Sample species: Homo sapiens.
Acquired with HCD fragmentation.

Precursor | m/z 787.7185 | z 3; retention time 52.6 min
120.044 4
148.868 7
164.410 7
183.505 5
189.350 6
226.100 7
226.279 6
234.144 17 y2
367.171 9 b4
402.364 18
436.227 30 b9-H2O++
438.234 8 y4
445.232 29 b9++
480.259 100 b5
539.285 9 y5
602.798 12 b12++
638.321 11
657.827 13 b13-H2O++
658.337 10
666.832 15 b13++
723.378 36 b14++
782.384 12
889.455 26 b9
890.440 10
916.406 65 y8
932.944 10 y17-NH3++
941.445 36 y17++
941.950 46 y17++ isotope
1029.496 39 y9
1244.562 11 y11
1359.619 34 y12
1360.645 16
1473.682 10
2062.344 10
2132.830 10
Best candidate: TGHAIPPSQLDSQIDDFTGFSK, 99%
Chemical formula: C104H157N27O36; Theoretical neutral mass: 2360.1285 Da; Mass error: +2.2 ppm; Share of listed intensity explained: 79%; Observed mass: 2360.134 Da